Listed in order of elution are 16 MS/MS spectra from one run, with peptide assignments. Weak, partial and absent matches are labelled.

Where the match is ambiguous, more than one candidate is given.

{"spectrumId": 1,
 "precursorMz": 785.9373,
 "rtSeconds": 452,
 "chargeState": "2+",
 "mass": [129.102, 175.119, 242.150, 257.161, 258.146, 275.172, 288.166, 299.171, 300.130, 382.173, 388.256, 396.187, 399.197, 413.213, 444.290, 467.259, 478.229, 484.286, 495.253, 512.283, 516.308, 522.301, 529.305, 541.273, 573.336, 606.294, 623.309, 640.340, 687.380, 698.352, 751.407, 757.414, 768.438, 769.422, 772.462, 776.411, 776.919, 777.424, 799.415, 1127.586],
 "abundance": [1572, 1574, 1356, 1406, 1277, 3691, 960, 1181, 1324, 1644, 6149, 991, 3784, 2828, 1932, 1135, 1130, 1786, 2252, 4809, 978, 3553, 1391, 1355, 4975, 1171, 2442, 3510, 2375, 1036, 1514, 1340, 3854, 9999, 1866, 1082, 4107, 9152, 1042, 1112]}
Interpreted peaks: 175.119 is y1, 444.290 is y4, 573.336 is y5, 772.462 is y7, 522.301 is y9²⁺, 799.415 is b8, 1127.586 is b11, 776.919 is precursor-H2O²⁺, 777.424 is precursor-NH3²⁺
Suggested sequence: AAAKADRDAKEGVIR 0.90

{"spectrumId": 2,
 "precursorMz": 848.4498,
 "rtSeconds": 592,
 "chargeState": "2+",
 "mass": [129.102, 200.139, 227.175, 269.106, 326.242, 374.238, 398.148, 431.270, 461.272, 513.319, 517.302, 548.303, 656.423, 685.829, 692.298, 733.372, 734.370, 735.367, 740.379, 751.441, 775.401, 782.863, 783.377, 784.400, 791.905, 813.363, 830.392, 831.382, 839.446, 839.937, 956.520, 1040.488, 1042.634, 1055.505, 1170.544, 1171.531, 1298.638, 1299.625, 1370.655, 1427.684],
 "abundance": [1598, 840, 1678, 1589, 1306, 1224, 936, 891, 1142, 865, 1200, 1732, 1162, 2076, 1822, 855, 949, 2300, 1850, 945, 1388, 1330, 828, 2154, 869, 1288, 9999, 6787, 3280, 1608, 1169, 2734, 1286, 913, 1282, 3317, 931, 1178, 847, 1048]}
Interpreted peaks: 431.270 is y4, 740.379 is y7, 1040.488 is y10, 1171.531 is y11, 1299.625 is y12, 1370.655 is y13, 685.829 is y13²⁺, 735.367 is y14²⁺, 791.905 is y15²⁺, 227.175 is b2, 326.242 is b3, 656.423 is b6, 956.520 is b9, 775.401 is b15²⁺, 129.102 is y1-H2O, 200.139 is y2-H2O, 839.446 is precursor-H2O²⁺, 839.937 is precursor-NH3²⁺
Suggested sequence: ILVAKMGQDGHDRGAK 0.99
Probable co-eluting peptide: MHEKDSGSSSYQIAR, 2+, precursor 848.39. Ions: 269.106 is b2, 398.148 is b3, 1055.505 is y10, 1170.544 is y11, 1298.638 is y12

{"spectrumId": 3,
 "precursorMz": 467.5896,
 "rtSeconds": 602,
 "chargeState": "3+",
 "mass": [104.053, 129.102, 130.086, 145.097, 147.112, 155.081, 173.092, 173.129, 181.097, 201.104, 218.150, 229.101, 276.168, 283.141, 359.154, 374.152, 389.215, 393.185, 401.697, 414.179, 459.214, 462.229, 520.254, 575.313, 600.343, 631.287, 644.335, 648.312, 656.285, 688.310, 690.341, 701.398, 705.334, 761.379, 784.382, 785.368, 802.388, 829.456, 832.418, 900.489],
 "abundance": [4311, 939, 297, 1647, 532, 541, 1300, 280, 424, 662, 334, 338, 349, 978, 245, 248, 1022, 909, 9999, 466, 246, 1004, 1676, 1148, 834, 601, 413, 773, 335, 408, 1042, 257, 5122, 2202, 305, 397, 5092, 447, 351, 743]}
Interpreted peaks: 600.343 is y5, 701.398 is y6, 829.456 is y7, 900.489 is y8, 644.335 is y12²⁺, 784.382 is b8-NH3, 173.129 is a2
Suggested sequence: LSDGKAQTPQSIR 0.90
Probable co-eluting peptide: MPGQMGNAK, 2+, precursor 467.22. Ions: 147.112 is y1, 218.150 is y2, 229.101 is b2, 389.215 is y4, 414.179 is b4, 520.254 is y5, 648.312 is y6, 705.334 is y7, 802.388 is y8

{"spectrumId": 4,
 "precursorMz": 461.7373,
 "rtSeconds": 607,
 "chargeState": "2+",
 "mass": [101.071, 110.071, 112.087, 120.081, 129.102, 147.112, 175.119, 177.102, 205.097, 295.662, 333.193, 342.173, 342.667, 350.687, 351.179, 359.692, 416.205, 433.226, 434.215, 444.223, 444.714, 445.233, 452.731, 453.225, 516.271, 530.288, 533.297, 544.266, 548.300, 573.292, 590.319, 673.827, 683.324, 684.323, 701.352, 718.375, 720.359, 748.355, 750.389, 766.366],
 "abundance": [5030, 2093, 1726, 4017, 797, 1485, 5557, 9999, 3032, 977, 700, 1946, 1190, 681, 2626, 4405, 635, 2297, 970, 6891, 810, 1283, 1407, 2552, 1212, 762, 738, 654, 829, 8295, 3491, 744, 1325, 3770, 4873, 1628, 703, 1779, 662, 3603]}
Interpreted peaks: 175.119 is y1, 533.297 is y4, 590.319 is y5, 295.662 is y5²⁺, 718.375 is y6, 359.692 is y6²⁺, 433.226 is y7²⁺, 205.097 is b2, 748.355 is b7, 445.233 is y3-NH3, 516.271 is y4-NH3, 573.292 is y5-NH3, 701.352 is y6-NH3, 351.179 is y6-NH3²⁺, 177.102 is a2, 720.359 is a7, 452.731 is precursor-H2O²⁺, 453.225 is precursor-NH3²⁺, 416.205 is internal-GAMR, 101.071 is immonium Q, 112.087 is immonium R-NH3, 120.081 is immonium F
Suggested sequence: GFQGAMRR 0.99

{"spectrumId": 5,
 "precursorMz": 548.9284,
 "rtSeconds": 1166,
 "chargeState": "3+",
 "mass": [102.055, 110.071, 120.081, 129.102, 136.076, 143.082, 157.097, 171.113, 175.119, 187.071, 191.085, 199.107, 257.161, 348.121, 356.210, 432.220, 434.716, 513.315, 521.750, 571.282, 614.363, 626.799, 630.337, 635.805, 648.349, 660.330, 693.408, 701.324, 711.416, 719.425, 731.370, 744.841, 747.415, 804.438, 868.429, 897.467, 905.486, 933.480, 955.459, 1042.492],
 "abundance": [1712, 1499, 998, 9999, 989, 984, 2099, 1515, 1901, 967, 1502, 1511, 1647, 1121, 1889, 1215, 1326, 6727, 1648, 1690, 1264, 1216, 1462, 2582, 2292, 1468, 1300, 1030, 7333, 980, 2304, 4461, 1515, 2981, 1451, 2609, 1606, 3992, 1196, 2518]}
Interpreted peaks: 175.119 is y1, 432.220 is y3, 660.330 is y5, 731.370 is y6, 868.429 is y7, 434.716 is y7²⁺, 955.459 is y8, 1042.492 is y9, 521.750 is y9²⁺, 571.282 is y10²⁺, 635.805 is y11²⁺, 701.324 is y12²⁺, 744.841 is y13²⁺, 157.097 is b2, 626.799 is y11-H2O²⁺, 129.102 is a2, 348.121 is internal-SME, 102.055 is immonium E, 110.071 is immonium H
Suggested sequence: GVSMEVSSHALDQER 0.99

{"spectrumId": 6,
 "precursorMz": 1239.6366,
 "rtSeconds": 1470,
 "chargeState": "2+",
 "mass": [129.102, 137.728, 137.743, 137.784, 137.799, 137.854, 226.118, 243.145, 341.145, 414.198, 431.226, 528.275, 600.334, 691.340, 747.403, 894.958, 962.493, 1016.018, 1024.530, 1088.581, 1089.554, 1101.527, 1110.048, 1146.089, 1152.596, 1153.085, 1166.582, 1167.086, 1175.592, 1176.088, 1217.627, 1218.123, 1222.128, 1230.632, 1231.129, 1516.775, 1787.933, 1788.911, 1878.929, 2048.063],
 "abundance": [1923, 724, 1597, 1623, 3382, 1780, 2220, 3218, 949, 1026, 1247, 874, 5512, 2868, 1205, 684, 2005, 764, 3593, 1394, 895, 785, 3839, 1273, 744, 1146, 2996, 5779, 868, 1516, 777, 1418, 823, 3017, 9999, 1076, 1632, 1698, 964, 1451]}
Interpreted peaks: 600.334 is y5, 747.403 is y6, 962.493 is y8, 1787.933 is y16, 2048.063 is y18, 1024.530 is y18²⁺, 1088.581 is y19²⁺, 431.226 is b4, 528.275 is b5, 691.340 is b6, 1516.775 is b14, 1878.929 is b17, 1110.048 is b20²⁺, 1166.582 is b21²⁺, 129.102 is y1-H2O, 1016.018 is y18-NH3²⁺, 414.198 is b4-NH3, 1101.527 is b20-NH3²⁺, 1230.632 is precursor-H2O²⁺, 1231.129 is precursor-NH3²⁺, 243.145 is internal-NK, 341.145 is internal-PNE, 1167.086 is b21²⁺+i
Suggested sequence: STNKPYPSGTVLRDTNFPNEIK 0.90

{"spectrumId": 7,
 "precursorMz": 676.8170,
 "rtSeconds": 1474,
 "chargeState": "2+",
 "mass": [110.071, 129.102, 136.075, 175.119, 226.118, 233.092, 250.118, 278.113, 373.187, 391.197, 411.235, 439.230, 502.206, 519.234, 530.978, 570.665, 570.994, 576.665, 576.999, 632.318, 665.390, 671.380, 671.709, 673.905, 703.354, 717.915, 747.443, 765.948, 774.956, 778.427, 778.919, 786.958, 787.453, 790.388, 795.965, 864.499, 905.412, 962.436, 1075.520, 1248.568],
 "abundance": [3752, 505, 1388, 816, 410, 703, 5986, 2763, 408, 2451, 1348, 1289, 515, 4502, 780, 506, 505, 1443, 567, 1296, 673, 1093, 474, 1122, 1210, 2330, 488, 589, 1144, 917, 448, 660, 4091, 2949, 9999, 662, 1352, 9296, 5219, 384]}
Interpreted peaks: 175.119 is y1, 519.234 is y5, 632.318 is y6, 703.354 is y7, 790.388 is y8, 905.412 is y9, 962.436 is y10, 278.113 is b2, 391.197 is b3, 502.206 is y5-NH3, 373.187 is b3-H2O, 250.118 is a2, 136.075 is immonium Y
Suggested sequence: NYLGDSALPSGCR 0.99

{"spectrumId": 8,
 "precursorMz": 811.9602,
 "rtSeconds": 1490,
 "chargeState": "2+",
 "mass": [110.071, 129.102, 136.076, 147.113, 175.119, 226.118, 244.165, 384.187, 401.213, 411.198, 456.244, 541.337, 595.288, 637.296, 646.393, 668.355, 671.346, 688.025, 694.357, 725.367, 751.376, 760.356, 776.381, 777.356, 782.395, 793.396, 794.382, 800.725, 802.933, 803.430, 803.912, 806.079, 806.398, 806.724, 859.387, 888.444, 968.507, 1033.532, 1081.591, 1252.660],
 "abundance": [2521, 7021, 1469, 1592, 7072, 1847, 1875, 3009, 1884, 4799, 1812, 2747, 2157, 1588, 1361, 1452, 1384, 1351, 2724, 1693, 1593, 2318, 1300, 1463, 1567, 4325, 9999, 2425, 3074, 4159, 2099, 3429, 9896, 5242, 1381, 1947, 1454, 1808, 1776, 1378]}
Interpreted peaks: 175.119 is y1, 646.393 is y12²⁺, 456.244 is b9²⁺, 1252.660 is b12, 803.430 is precursor-NH3²⁺
Suggested sequence: AMEAVGVRPEIVPVR 0.90

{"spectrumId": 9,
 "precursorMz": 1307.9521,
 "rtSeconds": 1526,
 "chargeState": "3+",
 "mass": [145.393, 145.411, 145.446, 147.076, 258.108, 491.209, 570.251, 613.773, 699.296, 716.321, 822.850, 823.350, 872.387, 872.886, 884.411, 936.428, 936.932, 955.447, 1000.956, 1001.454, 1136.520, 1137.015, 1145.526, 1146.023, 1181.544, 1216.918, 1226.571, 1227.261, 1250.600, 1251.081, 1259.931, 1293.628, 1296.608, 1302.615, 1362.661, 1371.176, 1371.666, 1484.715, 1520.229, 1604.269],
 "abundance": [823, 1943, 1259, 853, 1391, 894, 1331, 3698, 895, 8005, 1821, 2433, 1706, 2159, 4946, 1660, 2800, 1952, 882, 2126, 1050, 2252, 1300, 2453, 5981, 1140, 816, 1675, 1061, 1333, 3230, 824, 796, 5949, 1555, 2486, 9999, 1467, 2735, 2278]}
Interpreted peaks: 147.076 is y1, 491.209 is y4, 716.321 is y6, 884.411 is y8, 955.447 is y9, 1181.544 is y11, 613.773 is b10²⁺, 822.850 is b14²⁺, 872.387 is b15²⁺, 936.428 is b16²⁺, 1000.956 is b17²⁺, 1145.526 is b20²⁺, 258.108 is y2-H2O, 699.296 is y6-NH3, 1136.520 is b20-H2O²⁺, 1137.015 is b20-NH3²⁺, 570.251 is internal-PQSQE, 823.350 is b14²⁺+i, 872.886 is b15²⁺+i, 936.932 is b16²⁺+i, 1146.023 is b20²⁺+i
Suggested sequence: EDRAPREEQDSMAEVKETSTPLLQPEAPAPQSQEQ 0.90

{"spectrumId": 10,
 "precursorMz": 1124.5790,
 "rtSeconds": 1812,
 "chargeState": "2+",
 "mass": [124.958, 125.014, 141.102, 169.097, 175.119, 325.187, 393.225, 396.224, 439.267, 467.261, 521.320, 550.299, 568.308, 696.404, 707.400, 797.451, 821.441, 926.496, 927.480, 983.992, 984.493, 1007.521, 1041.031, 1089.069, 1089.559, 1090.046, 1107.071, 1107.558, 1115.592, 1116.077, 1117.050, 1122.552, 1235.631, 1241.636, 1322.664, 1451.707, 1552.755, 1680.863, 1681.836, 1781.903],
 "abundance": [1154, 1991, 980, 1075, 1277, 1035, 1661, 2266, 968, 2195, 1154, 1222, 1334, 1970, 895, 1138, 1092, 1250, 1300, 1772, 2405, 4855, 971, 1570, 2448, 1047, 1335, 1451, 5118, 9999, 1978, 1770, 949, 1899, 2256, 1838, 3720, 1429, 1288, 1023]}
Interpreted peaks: 175.119 is y1, 821.441 is y6, 1007.521 is y7, 1235.631 is y9, 1241.636 is b11, 927.480 is y15-NH3²⁺, 983.992 is y16-NH3²⁺, 1115.592 is precursor-H2O²⁺, 1116.077 is precursor-NH3²⁺, 984.493 is y16-NH3²⁺+i
Suggested sequence: TYLPQNPKAVEWIQQNYR 0.60; something unlisted 0.40

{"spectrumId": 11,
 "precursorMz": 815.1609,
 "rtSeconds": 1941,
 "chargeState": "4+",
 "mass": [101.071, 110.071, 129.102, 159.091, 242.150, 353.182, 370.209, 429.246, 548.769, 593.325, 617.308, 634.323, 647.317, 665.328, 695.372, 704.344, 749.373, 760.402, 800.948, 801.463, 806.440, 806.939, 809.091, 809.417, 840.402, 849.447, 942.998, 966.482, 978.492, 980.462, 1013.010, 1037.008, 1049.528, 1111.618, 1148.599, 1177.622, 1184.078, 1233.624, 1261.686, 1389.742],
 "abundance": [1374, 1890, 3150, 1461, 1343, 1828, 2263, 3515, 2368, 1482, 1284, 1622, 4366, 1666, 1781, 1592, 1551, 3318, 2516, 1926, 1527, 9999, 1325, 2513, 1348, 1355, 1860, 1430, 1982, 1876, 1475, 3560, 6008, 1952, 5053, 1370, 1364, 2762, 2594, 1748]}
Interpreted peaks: 429.246 is y5, 647.317 is y7, 760.402 is y8, 593.325 is y13²⁺, 1013.010 is y21²⁺, 749.373 is b6, 1233.624 is b10, 617.308 is b10²⁺, 980.462 is b17²⁺, 1037.008 is b18²⁺, 129.102 is y1-H2O, 1184.078 is b22-H2O²⁺, 101.071 is immonium Q, 110.071 is immonium H
Suggested sequence: RFMQSVQENLPGTHYGNLPGGTLLSMPAGGK 0.60; something unlisted 0.40

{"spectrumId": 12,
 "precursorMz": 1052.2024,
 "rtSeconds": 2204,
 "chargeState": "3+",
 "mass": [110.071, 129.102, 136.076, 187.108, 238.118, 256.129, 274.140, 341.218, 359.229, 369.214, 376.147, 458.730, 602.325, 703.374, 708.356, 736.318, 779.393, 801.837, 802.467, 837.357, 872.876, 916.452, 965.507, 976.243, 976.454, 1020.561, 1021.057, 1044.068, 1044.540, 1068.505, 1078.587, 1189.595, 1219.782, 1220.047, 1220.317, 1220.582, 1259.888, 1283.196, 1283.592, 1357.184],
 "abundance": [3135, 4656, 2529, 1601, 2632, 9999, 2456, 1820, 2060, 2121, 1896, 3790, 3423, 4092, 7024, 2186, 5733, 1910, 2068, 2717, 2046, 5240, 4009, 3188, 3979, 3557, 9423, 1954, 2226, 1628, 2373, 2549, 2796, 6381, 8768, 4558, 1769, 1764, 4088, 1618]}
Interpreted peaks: 602.325 is y5, 703.374 is y6, 965.507 is y8, 1078.587 is y9, 779.393 is b7, 129.102 is y1-H2O, 136.076 is immonium Y
Suggested sequence: SKDLFTSPYYYIQQNDIIYVTPSDRK 0.60; something unlisted 0.40

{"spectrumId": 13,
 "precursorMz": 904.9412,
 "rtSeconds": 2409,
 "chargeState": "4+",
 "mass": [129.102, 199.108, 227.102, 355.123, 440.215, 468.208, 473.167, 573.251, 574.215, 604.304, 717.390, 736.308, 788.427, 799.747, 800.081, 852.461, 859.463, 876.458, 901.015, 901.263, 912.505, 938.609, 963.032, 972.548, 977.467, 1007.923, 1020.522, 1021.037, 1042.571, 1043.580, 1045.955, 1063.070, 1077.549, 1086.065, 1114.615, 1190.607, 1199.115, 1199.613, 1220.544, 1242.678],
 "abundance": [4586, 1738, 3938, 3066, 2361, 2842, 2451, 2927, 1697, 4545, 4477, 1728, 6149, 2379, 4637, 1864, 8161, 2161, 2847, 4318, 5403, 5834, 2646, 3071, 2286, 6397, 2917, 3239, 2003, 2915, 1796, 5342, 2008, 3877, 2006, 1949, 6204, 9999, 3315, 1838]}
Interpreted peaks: 604.304 is y6, 717.390 is y7, 788.427 is y8, 859.463 is y9, 972.548 is y10, 1043.580 is y11, 1114.615 is y12, 1242.678 is y13, 912.505 is y18²⁺, 963.032 is y19²⁺, 1020.522 is y20²⁺, 1086.065 is y21²⁺, 1199.115 is y23²⁺, 799.747 is y23³⁺, 573.251 is b6, 736.308 is b7, 977.467 is b10, 1220.544 is b13, 129.102 is y1-H2O, 1077.549 is y21-NH3²⁺, 1190.607 is y23-NH3²⁺, 199.108 is internal-TP, 227.102 is internal-EP, 473.167 is internal-PEMD, 574.215 is internal-PEMDT, 800.081 is y23³⁺+i, 1199.613 is y23²⁺+i
Suggested sequence: ASGEEVYGLAGGEPEMDTPENIKQAAIAALNNGATK 0.90

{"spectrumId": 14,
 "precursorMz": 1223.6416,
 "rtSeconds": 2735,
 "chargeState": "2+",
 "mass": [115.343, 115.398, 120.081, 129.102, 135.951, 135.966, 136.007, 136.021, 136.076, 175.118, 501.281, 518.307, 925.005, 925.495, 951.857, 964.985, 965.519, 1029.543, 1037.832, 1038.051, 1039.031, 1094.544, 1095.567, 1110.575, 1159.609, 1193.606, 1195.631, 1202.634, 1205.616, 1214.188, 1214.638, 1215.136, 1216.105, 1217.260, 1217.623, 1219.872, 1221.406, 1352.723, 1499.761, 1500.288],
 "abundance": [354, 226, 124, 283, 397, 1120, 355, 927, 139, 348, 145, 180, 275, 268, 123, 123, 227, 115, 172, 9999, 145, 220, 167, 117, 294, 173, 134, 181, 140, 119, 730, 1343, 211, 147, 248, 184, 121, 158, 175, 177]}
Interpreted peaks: 175.118 is y1, 518.307 is y4, 965.519 is y9, 1094.544 is y10, 925.005 is y17²⁺, 1038.051 is y19²⁺, 1095.567 is y20²⁺, 1159.609 is y22²⁺, 1110.575 is b11, 1352.723 is b13, 964.985 is b19²⁺, 501.281 is y4-NH3, 1205.616 is y11-H2O, 1029.543 is y19-NH3²⁺, 1214.638 is precursor-H2O²⁺, 1215.136 is precursor-NH3²⁺, 120.081 is immonium F, 136.076 is immonium Y
Suggested sequence: KGADPESVGRLLEEAYAAAPFVR 0.90

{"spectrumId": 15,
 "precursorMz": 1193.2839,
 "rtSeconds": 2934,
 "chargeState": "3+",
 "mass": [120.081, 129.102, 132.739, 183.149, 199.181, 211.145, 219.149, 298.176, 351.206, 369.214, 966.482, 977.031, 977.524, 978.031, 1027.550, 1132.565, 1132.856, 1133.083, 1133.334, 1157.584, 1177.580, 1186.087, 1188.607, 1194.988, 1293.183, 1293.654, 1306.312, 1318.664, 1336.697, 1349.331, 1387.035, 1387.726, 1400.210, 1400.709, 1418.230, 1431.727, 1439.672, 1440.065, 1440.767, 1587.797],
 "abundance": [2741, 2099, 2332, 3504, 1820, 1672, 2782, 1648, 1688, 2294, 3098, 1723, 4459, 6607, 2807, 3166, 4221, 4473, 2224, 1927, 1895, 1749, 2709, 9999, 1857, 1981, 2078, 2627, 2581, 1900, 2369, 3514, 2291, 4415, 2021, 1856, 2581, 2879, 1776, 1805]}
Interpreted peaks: 977.031 is y17²⁺, 129.102 is y1-H2O, 1177.580 is b12-H2O, 199.181 is a2, 120.081 is immonium F
Suggested sequence: LLGEGGFAYSSLAMVEPGIVGVLYEENQEHIKK 0.55; something unlisted 0.45

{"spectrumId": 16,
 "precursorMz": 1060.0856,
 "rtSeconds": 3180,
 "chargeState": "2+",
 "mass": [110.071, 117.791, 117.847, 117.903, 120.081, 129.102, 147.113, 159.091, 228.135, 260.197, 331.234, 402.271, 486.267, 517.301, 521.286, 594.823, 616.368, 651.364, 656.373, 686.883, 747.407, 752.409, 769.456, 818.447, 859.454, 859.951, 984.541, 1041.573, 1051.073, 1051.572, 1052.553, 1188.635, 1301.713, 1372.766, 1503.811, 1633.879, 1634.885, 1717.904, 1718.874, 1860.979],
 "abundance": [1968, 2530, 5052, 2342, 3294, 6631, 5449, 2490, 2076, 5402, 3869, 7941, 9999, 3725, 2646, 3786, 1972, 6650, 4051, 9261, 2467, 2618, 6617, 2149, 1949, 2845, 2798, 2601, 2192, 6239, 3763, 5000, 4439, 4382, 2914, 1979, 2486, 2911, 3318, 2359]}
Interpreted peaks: 147.113 is y1, 260.197 is y2, 331.234 is y3, 402.271 is y4, 517.301 is y5, 616.368 is y6, 747.407 is y7, 818.447 is y8, 1633.879 is y16, 486.267 is b4, 656.373 is b6, 769.456 is b7, 984.541 is b9, 1041.573 is b10, 521.286 is b10²⁺, 1188.635 is b11, 594.823 is b11²⁺, 1301.713 is b12, 651.364 is b12²⁺, 1372.766 is b13, 686.883 is b13²⁺, 1503.811 is b14, 752.409 is b14²⁺, 1717.904 is b16, 859.454 is b16²⁺, 129.102 is y1-H2O, 1051.073 is precursor-H2O²⁺, 1051.572 is precursor-NH3²⁺, 120.081 is immonium F, 859.951 is b16²⁺+i, 1634.885 is y16+i
Suggested sequence: RITDAVITNGFLAMVDAAIK 0.99

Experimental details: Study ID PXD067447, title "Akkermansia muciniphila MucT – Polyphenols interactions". The sample analysed here came from Akkermansia muciniphila ATCC BAA-835. Recorded for this sample: strain: MucT (ATCC BAA-835); material: cells; medium: basal medium; treatment: vehicle control; time: 21 h. Enzymatic digestion was performed using trypsin. Instrument = Orbitrap Exploris 480; fragmentation = HCD.